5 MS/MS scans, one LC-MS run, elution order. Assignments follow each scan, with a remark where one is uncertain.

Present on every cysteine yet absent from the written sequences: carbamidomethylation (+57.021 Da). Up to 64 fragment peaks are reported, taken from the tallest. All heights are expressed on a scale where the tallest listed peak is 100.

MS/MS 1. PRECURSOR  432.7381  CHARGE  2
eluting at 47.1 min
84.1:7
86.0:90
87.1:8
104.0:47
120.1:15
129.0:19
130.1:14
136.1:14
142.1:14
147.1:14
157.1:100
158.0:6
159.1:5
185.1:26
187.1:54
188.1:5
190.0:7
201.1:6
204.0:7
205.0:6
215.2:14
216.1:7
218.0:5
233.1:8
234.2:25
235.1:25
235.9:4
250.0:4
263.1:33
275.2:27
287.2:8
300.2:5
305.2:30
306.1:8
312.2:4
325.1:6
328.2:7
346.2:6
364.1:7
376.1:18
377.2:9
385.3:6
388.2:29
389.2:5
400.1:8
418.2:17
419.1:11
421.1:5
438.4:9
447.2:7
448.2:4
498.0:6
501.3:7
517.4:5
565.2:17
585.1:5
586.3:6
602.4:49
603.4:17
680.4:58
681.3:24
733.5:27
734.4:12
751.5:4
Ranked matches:
- MMTILGAK | very high, 99%
Formula: C37H69N9O10S2; Matched intensity: 33%; Cleavages seen: 7 of 7
Peak identities: 86.0 = immonium L/I, 129.0 = y1-H2O, 147.1 = y1, 201.1 = y2-NH3, 218.0 = y2, 263.1 = b2, 275.2 = y3, 346.2 = b3-H2O, 364.1 = b3, 388.2 = y4, 389.2 = y4 M+1, 501.3 = y5, 602.4 = y6, 603.4 = y6 M+1, 733.5 = y7, 734.4 = y7 M+1

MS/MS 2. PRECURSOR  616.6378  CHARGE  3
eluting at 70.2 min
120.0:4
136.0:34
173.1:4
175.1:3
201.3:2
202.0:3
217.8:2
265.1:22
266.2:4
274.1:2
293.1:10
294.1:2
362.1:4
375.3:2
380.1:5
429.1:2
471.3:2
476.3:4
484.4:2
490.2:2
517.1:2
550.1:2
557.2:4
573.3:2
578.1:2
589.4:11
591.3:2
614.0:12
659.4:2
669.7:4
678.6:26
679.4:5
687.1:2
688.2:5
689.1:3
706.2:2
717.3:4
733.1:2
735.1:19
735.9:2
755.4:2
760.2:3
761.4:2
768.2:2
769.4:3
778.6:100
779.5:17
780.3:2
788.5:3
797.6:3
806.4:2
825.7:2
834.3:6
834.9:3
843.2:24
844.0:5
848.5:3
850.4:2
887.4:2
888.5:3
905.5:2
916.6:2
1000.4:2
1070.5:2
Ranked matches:
- VYHSTPSDLCVVDLSR | high, 90%
Formula: C79H126N22O27S; Matched intensity: 14%; Cleavages seen: 5 of 15
Peak identities: 136.0 = immonium Y, 175.1 = y1, 490.2 = y4, 589.4 = y5, 848.5 = y7, 887.4 = b8, 1000.4 = b9

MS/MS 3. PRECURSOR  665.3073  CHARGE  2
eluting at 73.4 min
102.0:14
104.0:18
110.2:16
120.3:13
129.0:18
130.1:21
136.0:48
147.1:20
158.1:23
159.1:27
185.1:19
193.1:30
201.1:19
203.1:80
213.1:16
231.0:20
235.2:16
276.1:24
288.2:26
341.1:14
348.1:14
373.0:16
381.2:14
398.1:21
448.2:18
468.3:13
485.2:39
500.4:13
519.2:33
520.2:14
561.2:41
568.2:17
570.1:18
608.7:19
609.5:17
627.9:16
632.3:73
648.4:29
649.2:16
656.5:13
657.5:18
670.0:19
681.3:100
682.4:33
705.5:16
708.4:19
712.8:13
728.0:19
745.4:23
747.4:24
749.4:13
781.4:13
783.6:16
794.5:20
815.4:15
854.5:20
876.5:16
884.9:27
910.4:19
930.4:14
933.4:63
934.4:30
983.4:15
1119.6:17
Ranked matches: unassigned

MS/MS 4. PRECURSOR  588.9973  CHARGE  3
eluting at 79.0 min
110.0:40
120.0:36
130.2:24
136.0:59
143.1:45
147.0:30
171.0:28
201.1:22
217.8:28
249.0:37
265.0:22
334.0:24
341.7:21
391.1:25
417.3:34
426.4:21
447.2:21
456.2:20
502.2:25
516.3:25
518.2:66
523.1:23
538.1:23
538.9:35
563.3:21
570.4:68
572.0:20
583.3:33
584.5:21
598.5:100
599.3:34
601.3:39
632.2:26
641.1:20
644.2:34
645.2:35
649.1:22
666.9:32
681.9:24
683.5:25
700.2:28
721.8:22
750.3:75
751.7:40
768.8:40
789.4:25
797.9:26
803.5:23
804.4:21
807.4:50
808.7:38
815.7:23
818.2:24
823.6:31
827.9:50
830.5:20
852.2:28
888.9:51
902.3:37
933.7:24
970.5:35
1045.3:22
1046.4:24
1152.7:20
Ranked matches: none found

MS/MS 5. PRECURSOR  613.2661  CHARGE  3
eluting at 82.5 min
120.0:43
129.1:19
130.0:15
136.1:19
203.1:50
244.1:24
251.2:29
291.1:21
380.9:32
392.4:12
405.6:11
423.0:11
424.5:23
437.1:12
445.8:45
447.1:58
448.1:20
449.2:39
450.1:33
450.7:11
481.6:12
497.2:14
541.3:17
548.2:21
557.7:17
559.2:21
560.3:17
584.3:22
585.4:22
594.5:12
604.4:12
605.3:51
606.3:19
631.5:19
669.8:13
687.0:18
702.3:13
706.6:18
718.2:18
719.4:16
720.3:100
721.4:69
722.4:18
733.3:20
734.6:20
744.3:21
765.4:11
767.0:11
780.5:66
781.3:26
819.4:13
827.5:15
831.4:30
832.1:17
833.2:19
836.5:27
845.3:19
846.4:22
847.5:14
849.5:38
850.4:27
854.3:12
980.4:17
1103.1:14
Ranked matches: unknown

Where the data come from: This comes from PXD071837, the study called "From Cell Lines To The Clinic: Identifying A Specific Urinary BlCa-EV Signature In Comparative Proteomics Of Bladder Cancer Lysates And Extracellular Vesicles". In terms of species, the sample is from Homo sapiens. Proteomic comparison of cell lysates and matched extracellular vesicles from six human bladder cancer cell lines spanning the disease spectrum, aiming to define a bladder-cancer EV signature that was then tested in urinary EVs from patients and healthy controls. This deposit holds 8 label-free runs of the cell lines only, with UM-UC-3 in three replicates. Enzyme used for proteolysis: trypsin. Fragmentation: HCD; instrument: Orbitrap Eclipse. Fragments were measured at unit resolution, so match them within 0.5 m/z.